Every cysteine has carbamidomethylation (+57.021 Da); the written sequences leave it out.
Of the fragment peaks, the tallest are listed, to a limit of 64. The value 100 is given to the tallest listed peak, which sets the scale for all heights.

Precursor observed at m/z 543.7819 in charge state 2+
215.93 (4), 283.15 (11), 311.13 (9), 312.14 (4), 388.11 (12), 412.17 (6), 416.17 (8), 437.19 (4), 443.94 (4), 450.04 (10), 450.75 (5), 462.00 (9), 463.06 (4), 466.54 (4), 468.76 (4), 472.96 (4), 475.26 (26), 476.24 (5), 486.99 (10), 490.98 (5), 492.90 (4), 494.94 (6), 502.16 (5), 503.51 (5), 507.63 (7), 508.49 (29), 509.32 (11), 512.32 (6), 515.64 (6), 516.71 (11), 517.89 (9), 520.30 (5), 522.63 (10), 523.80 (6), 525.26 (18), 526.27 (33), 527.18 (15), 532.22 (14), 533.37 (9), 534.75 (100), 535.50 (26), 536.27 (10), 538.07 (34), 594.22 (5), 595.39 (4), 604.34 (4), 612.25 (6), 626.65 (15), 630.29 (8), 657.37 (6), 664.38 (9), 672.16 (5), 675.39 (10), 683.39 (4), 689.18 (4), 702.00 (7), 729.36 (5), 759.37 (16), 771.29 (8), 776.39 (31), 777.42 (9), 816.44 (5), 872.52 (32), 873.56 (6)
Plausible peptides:
1) FYTSISGVGR	fairly confident
Mods: none
Calculated mass: 1085.5506 Da
Error: -1.2 ppm
Cleavages seen: 4 of 9
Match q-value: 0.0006
Ion assignments:
283.15,a2
311.13,b2
388.11,y4
412.17,b3
475.26,y5
476.24,y5 13C
534.75,precursor-H2O++
594.22,b5-H2O
612.25,b5
657.37,y7-H2O
675.39,y7
759.37,y8-NH3
776.39,y8
777.42,y8 13C

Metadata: The sample was digested using trypsin. Fragmented using CID. The fragment scans are low resolution (about ±0.5 m/z).